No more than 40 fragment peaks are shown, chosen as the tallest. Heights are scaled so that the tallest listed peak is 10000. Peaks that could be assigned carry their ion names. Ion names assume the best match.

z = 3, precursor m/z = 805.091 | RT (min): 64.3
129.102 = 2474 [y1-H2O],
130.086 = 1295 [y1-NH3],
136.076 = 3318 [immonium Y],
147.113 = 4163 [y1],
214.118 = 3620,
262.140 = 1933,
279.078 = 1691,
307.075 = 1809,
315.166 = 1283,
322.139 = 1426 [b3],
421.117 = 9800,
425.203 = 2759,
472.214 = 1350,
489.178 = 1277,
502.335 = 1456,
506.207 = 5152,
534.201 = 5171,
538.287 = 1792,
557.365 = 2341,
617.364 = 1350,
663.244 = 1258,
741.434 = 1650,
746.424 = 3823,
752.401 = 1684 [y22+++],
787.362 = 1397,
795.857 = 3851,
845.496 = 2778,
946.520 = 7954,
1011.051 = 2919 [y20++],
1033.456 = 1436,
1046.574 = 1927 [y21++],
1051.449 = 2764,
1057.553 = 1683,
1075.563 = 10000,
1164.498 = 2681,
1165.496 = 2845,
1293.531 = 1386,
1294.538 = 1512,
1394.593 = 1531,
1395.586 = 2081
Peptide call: SAYAGSASSVKGETLKDVPAISFK
Estimated probability: 0.60
Other candidates: other, 0.40

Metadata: Proteolysis was carried out with trypsin. Setup: Orbitrap Exploris 480, HCD.